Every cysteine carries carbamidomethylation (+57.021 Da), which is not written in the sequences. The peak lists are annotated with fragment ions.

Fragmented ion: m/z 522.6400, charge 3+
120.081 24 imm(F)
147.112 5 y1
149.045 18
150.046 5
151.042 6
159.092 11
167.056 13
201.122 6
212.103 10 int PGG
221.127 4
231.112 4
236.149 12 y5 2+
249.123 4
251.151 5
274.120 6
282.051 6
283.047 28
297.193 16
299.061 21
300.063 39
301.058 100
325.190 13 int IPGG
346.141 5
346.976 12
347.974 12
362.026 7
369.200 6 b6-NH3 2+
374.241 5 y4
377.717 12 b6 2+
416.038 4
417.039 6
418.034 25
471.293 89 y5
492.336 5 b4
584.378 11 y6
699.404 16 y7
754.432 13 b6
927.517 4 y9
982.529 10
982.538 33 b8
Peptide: KLHLFDIDIPGGIK
Match confidence: very strong
Modifications: none | Chemical formula: C74H120N18O19 | Monoisotopic mass: 1564.8977 Da | Matched intensity: 41% | Bond coverage: 8 of 13 | Observed mass: 1564.898 Da

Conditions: The study covers Spodoptera frugiperda and Trichoplusia ni. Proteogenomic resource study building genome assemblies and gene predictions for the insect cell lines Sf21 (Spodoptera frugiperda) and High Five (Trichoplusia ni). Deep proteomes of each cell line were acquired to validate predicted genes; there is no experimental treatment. Conditions of this sample: strain: High Five; material: cells; extract: tryptic peptides, high pH reversed-phase prefractionated; method: MaxQuant Andromeda peak list, HCD FTMS. For digestion, trypsin was used. Multiply charged fragments may be listed at their singly charged m/z, since the data were charge-deconvoluted.